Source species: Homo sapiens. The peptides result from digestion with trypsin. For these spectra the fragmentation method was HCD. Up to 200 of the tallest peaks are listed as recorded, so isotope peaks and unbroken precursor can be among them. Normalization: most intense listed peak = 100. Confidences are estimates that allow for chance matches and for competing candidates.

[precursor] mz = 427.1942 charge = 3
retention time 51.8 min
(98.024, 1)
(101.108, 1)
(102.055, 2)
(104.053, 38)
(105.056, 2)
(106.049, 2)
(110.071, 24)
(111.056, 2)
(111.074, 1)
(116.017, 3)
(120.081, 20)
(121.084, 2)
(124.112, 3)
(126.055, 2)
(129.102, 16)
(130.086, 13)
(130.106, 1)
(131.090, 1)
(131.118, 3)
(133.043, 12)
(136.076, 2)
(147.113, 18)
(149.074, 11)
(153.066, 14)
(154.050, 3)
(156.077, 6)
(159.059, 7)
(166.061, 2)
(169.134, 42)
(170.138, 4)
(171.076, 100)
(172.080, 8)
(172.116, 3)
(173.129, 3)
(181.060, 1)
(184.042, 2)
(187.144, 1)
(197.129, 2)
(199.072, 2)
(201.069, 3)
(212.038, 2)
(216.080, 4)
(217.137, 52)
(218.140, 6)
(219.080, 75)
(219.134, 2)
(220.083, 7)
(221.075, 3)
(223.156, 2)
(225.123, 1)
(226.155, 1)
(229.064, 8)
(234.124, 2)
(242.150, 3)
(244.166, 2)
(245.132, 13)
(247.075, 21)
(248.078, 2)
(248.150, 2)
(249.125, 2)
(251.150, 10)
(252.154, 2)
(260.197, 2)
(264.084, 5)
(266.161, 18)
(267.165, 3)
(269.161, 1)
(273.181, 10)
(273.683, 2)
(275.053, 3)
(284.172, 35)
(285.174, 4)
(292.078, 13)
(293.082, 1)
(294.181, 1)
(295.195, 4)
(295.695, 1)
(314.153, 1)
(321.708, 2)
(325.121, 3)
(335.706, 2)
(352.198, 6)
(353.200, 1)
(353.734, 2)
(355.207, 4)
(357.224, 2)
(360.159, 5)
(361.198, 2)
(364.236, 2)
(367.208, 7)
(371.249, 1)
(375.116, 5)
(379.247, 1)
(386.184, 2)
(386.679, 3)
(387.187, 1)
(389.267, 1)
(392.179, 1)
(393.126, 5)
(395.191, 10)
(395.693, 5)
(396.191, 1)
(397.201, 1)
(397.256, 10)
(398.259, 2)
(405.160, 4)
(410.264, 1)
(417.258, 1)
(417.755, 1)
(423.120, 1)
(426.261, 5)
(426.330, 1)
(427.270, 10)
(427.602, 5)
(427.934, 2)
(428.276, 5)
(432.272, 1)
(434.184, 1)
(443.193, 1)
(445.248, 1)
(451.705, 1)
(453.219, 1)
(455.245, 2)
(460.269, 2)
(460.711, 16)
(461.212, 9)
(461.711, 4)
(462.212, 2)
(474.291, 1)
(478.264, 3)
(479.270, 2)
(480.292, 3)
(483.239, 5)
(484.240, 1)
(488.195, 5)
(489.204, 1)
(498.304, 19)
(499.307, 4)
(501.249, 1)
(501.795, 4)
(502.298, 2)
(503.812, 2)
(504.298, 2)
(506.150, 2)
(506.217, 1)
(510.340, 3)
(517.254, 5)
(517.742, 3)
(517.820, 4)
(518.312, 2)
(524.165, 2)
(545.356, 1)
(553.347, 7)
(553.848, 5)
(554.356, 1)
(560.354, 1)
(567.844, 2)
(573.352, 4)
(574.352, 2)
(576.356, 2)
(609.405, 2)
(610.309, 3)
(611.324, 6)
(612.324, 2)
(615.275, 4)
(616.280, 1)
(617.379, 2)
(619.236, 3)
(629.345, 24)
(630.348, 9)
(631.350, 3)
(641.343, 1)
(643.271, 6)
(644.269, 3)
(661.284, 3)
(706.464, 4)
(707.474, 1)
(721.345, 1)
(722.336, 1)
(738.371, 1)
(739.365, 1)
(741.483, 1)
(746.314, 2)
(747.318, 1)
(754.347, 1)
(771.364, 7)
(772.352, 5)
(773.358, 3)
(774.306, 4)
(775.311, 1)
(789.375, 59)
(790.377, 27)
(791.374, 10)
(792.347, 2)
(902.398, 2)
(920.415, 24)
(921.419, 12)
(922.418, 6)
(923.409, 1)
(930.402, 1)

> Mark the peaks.
Imm-K 101.108, Imm-M 104.053, Imm-M M+1 105.056, Imm-H 110.071, Imm-H M+1 111.074, y1-H2O 129.102, y1-NH3 130.086, y1-H2O M+1 130.106, y1-NH3 M+1 131.090, Imm-C(cam) 133.043, y1 147.113, int MI-CO 217.137, int MI-CO M+1 218.140, a2 219.080, a2 M+1 220.083, int IH-CO 223.156, b2-H2O 229.064, int MI 245.132, b2 247.075, b2 M+1 248.078, int IH 251.150, int IH M+1 252.154, int MC(cam)-CO 264.084, y2-H2O 266.161, y2-H2O M+1 267.165, y2 284.172, y2 M+1 285.174, int MC(cam) 292.078, int MC(cam) M+1 293.082, int TIH 352.198, int TIH M+1 353.200, b3 360.159, int C(cam)MT-H2O 375.116, y3-H2O 379.247, y6-H2O^2 386.184, y6-NH3^2 386.679, int C(cam)MT 393.126, y6^2 395.191, y6^2 M+1 395.693, y6^2 M+2 396.191, y3 397.256, y3 M+1 398.259, int IMC(cam) 405.160, int MC(cam)M 423.120, y7-H2O^2 451.705, y7^2 460.711, y7^2 M+1 461.212, y7^2 M+2 461.711, y7^2 M+3 462.212, y4-H2O 480.292, int MTIH 483.239, int MTIH M+1 484.240, y4 498.304, y4 M+1 499.307, y8^2 517.254, int MC(cam)MT 524.165, y5 629.345, y5 M+1 630.348, y5 M+2 631.350, y6-H2O 771.364, y6-NH3 772.352, y6-NH3 M+1 773.358, y6 789.375, y6 M+1 790.377, y6 M+2 791.374, y7-H2O 902.398, y7 920.415, y7 M+1 921.419, y7 M+2 922.418

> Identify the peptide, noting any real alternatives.
- DMIMC(cam)MTIHK 0.99

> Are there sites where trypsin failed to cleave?
None present.

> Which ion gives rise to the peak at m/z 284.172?
mz=284.172; ion=y2; description=the last 2 residues (HK), charge 1+